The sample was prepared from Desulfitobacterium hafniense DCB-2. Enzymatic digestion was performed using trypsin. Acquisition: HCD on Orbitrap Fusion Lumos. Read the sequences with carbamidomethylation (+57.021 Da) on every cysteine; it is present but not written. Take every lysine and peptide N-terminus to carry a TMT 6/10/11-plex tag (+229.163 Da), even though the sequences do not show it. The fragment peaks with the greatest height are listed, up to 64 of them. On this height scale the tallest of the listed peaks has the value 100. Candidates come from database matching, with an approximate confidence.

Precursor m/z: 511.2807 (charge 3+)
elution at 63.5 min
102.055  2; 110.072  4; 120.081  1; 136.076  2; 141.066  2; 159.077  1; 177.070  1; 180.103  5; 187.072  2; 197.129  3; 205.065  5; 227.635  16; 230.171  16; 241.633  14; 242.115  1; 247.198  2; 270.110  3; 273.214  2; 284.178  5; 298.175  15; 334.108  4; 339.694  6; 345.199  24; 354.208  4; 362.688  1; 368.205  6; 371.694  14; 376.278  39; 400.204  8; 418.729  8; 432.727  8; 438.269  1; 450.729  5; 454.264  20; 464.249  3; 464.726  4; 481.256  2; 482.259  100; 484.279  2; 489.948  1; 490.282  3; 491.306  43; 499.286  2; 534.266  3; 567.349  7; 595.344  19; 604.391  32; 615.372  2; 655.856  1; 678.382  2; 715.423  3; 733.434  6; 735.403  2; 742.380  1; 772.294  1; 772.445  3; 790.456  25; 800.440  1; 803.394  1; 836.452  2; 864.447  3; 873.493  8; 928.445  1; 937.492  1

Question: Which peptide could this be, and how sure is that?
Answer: DHLM(+15.99)GELDK
How sure: 99%
Alternative assignments: none

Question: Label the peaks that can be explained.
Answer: 482.259 b2, 491.306 y2, 376.278 y1, 604.391 y3, 790.456 y5, 345.199 b1, 454.264 a2, 595.344 b3, 230.171 whole tag, 298.175 b3 2+, 371.694 b4 2+, 241.633 b2 2+, 400.204 b5 2+, 873.493 y6-CH4SO, 567.349 a3, 733.434 y4, 205.065 internal M(+15.99)G, 464.726 b6 2+, 110.072 imm H, 334.108 internal M(+15.99)GE, 772.445 y5-H2O, 864.447 b6-CH4SO, 715.423 y4-H2O, 464.249 b2-H2O, 735.403 b5-CH4SO, 678.382 b4-CH4SO, 187.072 internal GE, 102.055 imm E, 928.445 b6, 489.948 precursor-CH4SO 3+, 362.688 b4-H2O 2+, 742.380 b4, 937.492 y6, 177.070 internal M(+15.99)G-CO, 159.077 internal GE-CO

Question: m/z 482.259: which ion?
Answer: What appears at m/z 482.259 is b2, namely the first 2 residues (DH), charge 1+.

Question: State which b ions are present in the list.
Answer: b1, b2, b3, b4, b5 and b6.